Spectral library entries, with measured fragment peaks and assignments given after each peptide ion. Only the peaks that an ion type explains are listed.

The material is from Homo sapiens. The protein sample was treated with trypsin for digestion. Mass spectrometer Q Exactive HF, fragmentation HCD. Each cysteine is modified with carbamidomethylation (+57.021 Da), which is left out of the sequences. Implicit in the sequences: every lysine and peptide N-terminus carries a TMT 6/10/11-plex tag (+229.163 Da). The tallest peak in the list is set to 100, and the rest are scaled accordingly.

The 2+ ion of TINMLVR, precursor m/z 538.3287
112.087 7 Imm-R-NH3
158.092 18 y1-NH3
175.119 69 y1
230.170 100 intact tag
257.161 8 y2-NH3
274.188 4 y2
303.223 7 a1
331.218 15 b1
359.175 15 int. INM
370.245 4 y3-NH3
387.272 3 y3
416.307 4 a2
444.302 14 b2
518.312 4 y4
530.350 5 a3
558.345 77 b3
615.328 5 y5-NH3
632.355 6 y5
661.390 20 a4
689.385 51 b4
745.439 9 y6
774.475 6 a5
802.469 15 b5
Confidence in the match: secure, 99%

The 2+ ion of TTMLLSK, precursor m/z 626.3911
230.170 100 intact tag
303.223 9 a1
331.218 12 b1
376.276 29 y1
432.266 16 b2
463.308 22 y2
535.311 5 a3
545.296 4 b3-H2O
563.306 28 b3
576.392 19 y3
648.396 6 a4
676.391 28 b4
689.475 11 y4
789.474 12 b5
820.516 6 y5
876.506 5 b6
921.565 8 y6
Confidence in the match: secure, 99%

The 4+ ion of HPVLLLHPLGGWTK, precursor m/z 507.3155
110.072 100 Imm-H
159.092 39 Imm-W
169.134 25 int. PV-CO
183.149 26 int. PL-CO
184.118 3 b1^2+
197.129 7 int. PV
199.180 4 int. LL-CO
211.144 7 int. PL
223.155 7 int. LH-CO
227.175 4 int. LL
230.170 75 intact tag
235.119 7 int. HP
251.150 6 int. LH
268.166 4 int. PLG
282.179 13 b3^2+
310.212 6 int. PVL
325.187 4 int. PLGG
338.721 23 b4^2+
339.234 21 a1
364.234 5 int. LLH
367.229 74 b1
376.276 51 y1
395.263 7 b5^2+
423.296 4 int. PVLL
464.281 3 b2
477.323 44 y2
520.334 2 b7^2+
535.356 3 a3
563.351 15 b3
648.440 3 a4
663.403 4 y3
676.434 27 b4
720.424 5 y4
761.524 3 a5
777.446 25 y5
789.518 29 b5
874.607 4 a6
890.529 6 y6
902.602 22 b6
987.583 13 y7
Confidence in the match: secure, 99%

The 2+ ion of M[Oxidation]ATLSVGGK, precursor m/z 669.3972
230.170 98 intact tag
376.276 17 y1
377.205 6 b1
384.244 14 b2-CH4SO
433.297 16 y2
485.292 23 b3-CH4SO
490.319 39 y3
549.292 3 b3
589.387 17 y4
598.376 14 b4-CH4SO
637.398 100 precursor-CH4SO^2+
676.419 30 y5
685.408 26 b5-CH4SO
784.477 7 b6-CH4SO
789.503 20 y6
841.499 6 b7-CH4SO
890.551 15 y7
898.520 7 b8-CH4SO
961.589 16 y8
Confidence in the match: secure, 99%

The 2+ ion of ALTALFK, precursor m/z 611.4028
120.081 6 Imm-F
173.092 2 int. TA
197.129 2 int. LT-H2O
215.139 2 int. LT
230.170 100 intact tag
268.166 5 int. LTA-H2O
273.212 30 a1
286.176 5 int. LTA
301.207 54 b1
376.276 36 y1
386.296 10 a2
414.291 25 b2
487.345 5 a3
497.329 7 b3-H2O
515.339 33 b3
523.344 30 y2
558.382 8 a4
568.366 10 b4-H2O
586.377 43 b4
636.428 19 y3
671.466 6 a5
699.461 25 b5
707.465 14 y4
808.513 16 y5
818.534 2 a6
846.529 8 b6
921.598 11 y6
Confidence in the match: secure, 99%